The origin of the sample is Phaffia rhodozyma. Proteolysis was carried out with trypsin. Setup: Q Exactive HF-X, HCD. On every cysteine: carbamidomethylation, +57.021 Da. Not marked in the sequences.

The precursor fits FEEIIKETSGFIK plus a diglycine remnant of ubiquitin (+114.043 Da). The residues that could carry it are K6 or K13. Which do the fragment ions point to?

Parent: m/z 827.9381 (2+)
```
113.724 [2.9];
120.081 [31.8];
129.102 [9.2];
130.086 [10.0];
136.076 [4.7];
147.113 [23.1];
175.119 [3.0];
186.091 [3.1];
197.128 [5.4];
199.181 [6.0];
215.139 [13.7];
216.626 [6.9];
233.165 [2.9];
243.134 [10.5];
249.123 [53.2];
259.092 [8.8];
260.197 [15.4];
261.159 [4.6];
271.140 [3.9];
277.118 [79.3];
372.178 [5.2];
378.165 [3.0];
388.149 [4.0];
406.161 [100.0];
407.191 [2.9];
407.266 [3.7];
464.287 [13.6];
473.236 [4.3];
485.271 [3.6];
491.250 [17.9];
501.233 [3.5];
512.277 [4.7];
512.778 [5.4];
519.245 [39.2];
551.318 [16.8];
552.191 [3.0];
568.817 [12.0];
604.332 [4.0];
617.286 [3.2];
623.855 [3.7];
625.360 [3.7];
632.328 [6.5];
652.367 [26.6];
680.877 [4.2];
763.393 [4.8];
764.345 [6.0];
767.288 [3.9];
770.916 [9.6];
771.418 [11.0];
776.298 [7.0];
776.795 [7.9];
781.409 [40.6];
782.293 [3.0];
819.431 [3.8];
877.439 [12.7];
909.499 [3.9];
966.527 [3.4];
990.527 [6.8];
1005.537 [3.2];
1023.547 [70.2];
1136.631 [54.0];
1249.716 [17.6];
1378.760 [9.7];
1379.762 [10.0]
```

The fragment evidence, y1 at 147.113, y6 at 652.367 and y7 at 781.409, agrees with K6 but not with K13. The peptide is FEEIIK(gg)ETSGFIK, with the modification on K6.

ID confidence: 99%
Peaks accounted for:
147.11,y1
260.20,y2
407.27,y3
464.29,y4
551.32,y5
652.37,y6
781.41,y7
1023.55,y8
512.28,y8++
1136.63,y9
568.82,y9++
1249.72,y10
625.36,y10++
1378.76,y11
277.12,b2
406.16,b3
519.25,b4
632.33,b5
129.10,y1-H2O
130.09,y1-NH3
763.39,y7-H2O
1005.54,y8-H2O
680.88,y11-H2O++
388.15,b3-H2O
501.23,b4-H2O
249.12,a2
378.17,a3
491.25,a4
604.33,a5
819.43,prec-NH3++
215.14,int. EI-CO
233.17,int. FI-CO
243.13,int. EI
259.09,int. EE
261.16,int. FI
372.18,int. EEI
473.24,int. K(gg)ET
485.27,int. IK(gg)E
120.08,imm. F
512.78,y8++ M+1
1379.76,y11 M+1